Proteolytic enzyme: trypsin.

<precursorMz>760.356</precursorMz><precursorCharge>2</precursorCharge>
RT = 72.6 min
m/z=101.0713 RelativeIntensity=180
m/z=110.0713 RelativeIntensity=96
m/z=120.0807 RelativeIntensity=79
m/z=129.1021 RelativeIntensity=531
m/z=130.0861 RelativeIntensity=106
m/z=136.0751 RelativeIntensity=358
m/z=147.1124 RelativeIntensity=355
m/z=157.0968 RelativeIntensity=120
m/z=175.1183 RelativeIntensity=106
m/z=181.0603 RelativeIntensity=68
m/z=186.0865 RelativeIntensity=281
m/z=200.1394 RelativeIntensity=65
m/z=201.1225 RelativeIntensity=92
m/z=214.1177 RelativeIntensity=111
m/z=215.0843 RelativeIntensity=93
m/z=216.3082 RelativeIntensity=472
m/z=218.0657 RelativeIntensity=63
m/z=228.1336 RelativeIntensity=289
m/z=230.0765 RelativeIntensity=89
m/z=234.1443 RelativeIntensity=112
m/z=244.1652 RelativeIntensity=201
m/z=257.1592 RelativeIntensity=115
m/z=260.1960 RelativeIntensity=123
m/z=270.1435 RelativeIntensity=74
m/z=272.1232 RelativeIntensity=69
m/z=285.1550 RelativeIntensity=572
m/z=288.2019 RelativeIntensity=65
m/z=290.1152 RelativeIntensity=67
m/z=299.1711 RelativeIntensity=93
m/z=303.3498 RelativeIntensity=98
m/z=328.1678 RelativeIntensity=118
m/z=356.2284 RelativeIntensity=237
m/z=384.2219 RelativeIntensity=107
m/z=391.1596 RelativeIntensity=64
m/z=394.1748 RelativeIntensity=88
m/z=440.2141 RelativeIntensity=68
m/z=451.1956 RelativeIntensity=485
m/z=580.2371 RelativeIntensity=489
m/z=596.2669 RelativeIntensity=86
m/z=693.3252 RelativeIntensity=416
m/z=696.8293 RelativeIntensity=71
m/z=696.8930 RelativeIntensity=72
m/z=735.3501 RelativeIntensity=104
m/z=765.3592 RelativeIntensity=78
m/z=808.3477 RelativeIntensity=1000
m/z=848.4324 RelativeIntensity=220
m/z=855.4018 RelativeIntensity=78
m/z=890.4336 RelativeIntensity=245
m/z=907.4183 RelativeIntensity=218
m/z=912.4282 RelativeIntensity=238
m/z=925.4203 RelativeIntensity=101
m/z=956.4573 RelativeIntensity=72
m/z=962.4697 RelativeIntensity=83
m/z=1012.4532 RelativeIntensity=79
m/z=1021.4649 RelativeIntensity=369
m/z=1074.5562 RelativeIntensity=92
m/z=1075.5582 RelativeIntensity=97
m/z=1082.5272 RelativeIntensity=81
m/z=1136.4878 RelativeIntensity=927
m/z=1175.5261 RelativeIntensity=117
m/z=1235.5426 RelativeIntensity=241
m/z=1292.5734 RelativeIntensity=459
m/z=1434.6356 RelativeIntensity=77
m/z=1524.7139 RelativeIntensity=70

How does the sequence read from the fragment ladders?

The uncharged mass of the precursor at m/z 760.356 (2+) is 1518.697 Da.

y fragments, read from the C-terminus, starting with one water and one proton (19.018):
y1 147.1124: +128.0946 = K
y2 234.1443: +87.0319 = S
y3 394.1748: +160.0305 = C(+57.02)
y4 451.1956: +57.0208 = G
y5 580.2371: +129.0415 = E
y6 693.3252: +113.0881 = L/I
y7 808.3477: +115.0225 = D
y8 907.4183: +99.0706 = V
y9 1021.4649: +114.0466 = N
y10 1136.4878: +115.0229 = D
y11 1235.5426: +99.0548 = V
y12 1292.5734: +57.0308 = G
Gap between the last y ion and the whole peptide (MH+): 227.13 = a gap consistent with A + R, or L/I + N, or Q + V

The b ladder begins at 1.007 (a proton) and is read from the N-terminus:
b? 228.1336: +227.1263 = a gap consistent with A + R, or L/I + N, or Q + V
b? 285.1550: +57.0214 = G
b? 384.2219: +99.0669 = V

Reading, N- to C-terminus: [gap 227.1263]GVDNVDLEGC(cam)SK (unresolved stretches are given as masses). L is written for L/I.

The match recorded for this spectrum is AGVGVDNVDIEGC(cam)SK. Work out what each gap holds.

227.1263: AGV, 227.127 by calculation
Calculated mass 1518.698 Da; observed 1518.697 Da.

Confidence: 99%
Ion assignments: 101.0713: a2, 129.1021: y1-H2O, 130.0861: y1-NH3, 147.1124: y1, 157.0968: internal GV, 200.1394: a3, 214.1177: internal NV, 228.1336: b3, 230.0765: internal DN, 234.1443: y2, 257.1592: a4, 272.1232: internal GVD, 285.1550: b4, 356.2284: a5, 384.2219: b5, 394.1748: y3, 451.1956: y4, 580.2371: y5, 596.2669: b7-NH3, 693.3252: y6, 808.3477: y7, 907.4183: y8, 1021.4649: y9, 1136.4878: y10, 1235.5426: y11, 1292.5734: y12